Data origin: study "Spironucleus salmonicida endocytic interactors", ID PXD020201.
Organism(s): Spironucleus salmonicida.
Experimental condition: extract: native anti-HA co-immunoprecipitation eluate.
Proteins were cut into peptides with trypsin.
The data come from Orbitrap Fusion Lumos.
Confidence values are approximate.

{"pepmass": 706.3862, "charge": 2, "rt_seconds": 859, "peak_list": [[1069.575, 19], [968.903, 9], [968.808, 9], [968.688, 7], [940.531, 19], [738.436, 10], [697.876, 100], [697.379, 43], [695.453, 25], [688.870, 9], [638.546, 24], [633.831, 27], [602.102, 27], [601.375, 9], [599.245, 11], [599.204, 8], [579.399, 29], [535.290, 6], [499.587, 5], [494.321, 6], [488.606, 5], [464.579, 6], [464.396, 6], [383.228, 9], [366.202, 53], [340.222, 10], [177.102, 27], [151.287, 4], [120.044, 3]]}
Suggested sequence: QTIETTHANIRK
Conf.: strong, 90%
Competing matches: nothing close
Modifications: none
Mass error: -0.1 ppm
Bonds covered: 4 of 11
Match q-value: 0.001
Protein: Ribosomal protein L5 (SS50377_19211, V6LLC9)
Location: 235-246
Taxon: Spironucleus salmonicida
Precursor neutral mass: 1410.758 Da
Stretches of unproven order: Q1-I3, A8-K12
Peak identities:
697.876 → precursor-NH3++
697.379 → precursor-H2O++
940.531 → y8
1069.575 → y9
738.436 → y6
601.375 → y5
535.290 → y9++